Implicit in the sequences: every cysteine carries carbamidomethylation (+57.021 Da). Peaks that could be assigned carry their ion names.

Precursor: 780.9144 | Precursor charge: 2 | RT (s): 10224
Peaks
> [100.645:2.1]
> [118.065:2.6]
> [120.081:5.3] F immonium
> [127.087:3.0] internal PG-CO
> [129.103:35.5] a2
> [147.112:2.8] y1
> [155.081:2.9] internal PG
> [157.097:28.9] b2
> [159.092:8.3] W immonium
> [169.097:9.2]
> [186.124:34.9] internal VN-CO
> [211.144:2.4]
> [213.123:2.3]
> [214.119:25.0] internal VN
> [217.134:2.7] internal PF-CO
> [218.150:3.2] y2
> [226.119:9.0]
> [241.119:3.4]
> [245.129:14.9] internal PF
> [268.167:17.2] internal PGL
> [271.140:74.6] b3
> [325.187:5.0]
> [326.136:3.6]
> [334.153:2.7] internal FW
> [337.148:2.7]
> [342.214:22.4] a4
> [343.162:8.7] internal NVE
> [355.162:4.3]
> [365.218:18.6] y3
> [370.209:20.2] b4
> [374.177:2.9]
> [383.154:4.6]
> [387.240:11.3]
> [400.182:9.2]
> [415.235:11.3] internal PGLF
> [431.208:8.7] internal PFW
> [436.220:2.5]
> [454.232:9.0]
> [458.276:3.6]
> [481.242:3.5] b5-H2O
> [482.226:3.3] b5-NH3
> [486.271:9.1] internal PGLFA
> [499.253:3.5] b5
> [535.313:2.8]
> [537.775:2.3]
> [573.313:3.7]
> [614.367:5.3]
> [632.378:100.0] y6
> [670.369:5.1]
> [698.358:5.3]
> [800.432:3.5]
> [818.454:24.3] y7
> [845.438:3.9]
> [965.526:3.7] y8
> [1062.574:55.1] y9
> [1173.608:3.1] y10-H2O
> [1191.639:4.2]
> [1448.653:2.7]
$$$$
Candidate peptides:
* GVNVEPFWPGLFAK - 0.99
Formula: C77H109N17O18
Calculated monoisotopic mass: 1559.8136 Da
Explained intensity: 81%
Termini: one end was not made by the enzyme
Residues the ladder does not order: G1-V2, P9-L11

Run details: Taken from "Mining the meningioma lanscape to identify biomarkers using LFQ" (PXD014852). The biological material was derived from Homo sapiens. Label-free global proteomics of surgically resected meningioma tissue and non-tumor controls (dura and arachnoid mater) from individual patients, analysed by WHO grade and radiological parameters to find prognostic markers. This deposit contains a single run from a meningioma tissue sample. Experimental condition: material: brain tumor tissue; clinical group: meningioma. The peptides result from digestion with trypsin. Mass spectrometer Q Exactive, fragmentation HCD.